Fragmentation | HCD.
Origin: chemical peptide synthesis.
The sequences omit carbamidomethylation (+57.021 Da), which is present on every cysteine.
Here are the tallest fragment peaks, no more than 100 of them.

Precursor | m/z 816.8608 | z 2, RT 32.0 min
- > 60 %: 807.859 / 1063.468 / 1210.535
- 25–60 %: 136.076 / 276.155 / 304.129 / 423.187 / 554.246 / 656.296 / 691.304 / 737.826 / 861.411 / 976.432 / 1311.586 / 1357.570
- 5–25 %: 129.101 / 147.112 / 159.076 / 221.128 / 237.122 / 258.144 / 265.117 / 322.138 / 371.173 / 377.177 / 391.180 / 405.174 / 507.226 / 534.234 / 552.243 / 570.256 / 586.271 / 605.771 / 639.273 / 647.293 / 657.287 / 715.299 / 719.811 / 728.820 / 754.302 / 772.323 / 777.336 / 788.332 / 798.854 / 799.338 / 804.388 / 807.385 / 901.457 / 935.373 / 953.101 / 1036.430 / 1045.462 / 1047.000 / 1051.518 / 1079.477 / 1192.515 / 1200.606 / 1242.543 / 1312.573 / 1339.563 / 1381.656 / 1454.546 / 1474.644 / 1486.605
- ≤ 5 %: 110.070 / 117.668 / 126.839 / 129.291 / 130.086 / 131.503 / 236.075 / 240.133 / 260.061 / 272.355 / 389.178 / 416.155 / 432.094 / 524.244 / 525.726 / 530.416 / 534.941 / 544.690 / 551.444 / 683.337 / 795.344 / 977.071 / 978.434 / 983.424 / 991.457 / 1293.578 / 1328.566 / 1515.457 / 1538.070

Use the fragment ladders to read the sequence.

The neutral mass calculated from the precursor m/z 816.8608 and charge 2+ is 1631.707 Da.

y series from the C-terminal end, starting value H2O + H+ (19.018):
y1 147.112: +128.094 = K
y2 276.155: +129.043 = E
y3 391.180: +115.025 = D
y4 554.246: +163.066 = Y
y5 691.304: +137.058 = H
y6 804.388: +113.084 = L/I
y7 861.411: +57.023 = G
y8 976.432: +115.021 = D
y9 1063.468: +87.036 = S
y10 1210.535: +147.067 = F
y11 1311.586: +101.051 = T
y12 1474.644: +163.058 = Y
Remainder from the last y ion to MH+: 158.07 = possibly A + S, or G + T

b series, reading in from the N-terminus, initial value a proton (1.007):
b2 159.076: +158.069 = possibly A + S, or G + T
b3 322.138: +163.062 = Y
b4 423.187: +101.049 = T
b5 570.256: +147.069 = F
b6 657.287: +87.031 = S
b7 772.323: +115.036 = D
b? 1079.477: +307.154 = an unresolved gap
b? 1242.543: +163.066 = Y
b? 1357.570: +115.027 = D
b? 1486.605: +129.035 = E
How far from the last b ion to MH+ minus water? 128.10 = K

Sequence with mass gaps: [158.069]YTFSDGLHYDEK. I and L are not distinguished.

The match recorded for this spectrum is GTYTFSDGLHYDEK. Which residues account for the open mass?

The gap of 158.069 is GT, calculated 158.069.
The whole peptide comes to 1631.710 Da, against 1631.707 measured.

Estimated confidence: 0.99
Fragment assignments:
147.112	y1
276.155	y2
391.180	y3
554.246	y4
691.304	y5
804.388	y6
861.411	y7
976.432	y8
1063.468	y9
1210.535	y10
605.771	y10(2+)
1311.586	y11
656.296	y11(2+)
1474.644	y12
737.826	y12(2+)
159.076	b2
322.138	b3
423.187	b4
570.256	b5
657.287	b6
772.323	b7
1079.477	b10
1242.543	b11
1357.570	b12
1486.605	b13
129.101	y1-H2O
130.086	y1-NH3
258.144	y2-H2O
1045.462	y9-H2O
1192.515	y10-H2O
1293.578	y11-H2O
647.293	y11-H2O(2+)
728.820	y12-H2O(2+)
304.129	b3-H2O
405.174	b4-H2O
552.243	b5-H2O
639.273	b6-H2O
754.302	b7-H2O
1339.563	b12-H2O
807.859	parent-H2O(2+)
237.122	int. TY-CO
265.117	int. TY
416.155	int. HYD
110.070	immonium H
136.076	immonium Y